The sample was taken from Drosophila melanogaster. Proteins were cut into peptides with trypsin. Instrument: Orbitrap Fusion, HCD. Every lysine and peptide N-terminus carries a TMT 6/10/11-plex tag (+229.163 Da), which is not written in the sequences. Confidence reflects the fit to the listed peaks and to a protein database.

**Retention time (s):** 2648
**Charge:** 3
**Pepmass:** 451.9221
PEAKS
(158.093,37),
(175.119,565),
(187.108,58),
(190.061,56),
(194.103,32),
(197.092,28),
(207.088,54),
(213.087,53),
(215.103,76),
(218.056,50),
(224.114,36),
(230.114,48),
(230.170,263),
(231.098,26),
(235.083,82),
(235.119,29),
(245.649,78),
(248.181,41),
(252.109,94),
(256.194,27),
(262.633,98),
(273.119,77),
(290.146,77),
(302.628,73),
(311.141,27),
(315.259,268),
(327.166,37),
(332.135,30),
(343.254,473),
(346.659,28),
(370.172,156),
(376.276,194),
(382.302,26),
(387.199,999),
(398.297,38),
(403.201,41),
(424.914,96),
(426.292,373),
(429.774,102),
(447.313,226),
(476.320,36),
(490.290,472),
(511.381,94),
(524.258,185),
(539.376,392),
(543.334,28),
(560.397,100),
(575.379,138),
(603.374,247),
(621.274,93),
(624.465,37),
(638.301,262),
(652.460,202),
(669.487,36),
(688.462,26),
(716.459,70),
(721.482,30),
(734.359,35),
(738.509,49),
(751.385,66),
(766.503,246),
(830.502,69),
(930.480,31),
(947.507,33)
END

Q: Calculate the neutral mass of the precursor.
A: Applying (m/z − 1.00728) × 3 yields 1352.744 Da.

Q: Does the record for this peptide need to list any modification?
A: Yes. Present: oxidation on M2.

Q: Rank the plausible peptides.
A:
* IM[+15.9949]LLNHPDR	0.99

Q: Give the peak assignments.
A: 158.093 y1-NH3; 175.119 y1; 194.103 y3++; 213.087 int PD; 224.114 int NH-CO; 230.170 intact tag; 235.119 int HP; 252.109 int NH; 262.633 y4++; 273.119 y2-NH3; 290.146 y2; 311.141 y5-NH3++; 315.259 a1; 343.254 b1; 370.172 y3-NH3; 387.199 y3; 426.292 b2-CH4SO; 490.290 b2; 524.258 y4; 539.376 b3-CH4SO; 575.379 a3; 603.374 b3; 621.274 y5-NH3; 638.301 y5; 652.460 b4-CH4SO; 688.462 a4; 716.459 b4; 734.359 y6-NH3; 751.385 y6; 766.503 b5-CH4SO; 830.502 b5; 947.507 y8-CH4SO

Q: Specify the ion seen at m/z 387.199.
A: The peak at m/z 387.199 is y3: the last 3 residues (PDR), charge 1+.

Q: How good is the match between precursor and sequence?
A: A theoretical m/z of 451.9219 puts the error at +0.5 ppm.

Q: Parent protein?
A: Mitochondrial import inner membrane translocase subunit TIM14 (Tim14, Q9VTJ8), residues 89 to 97.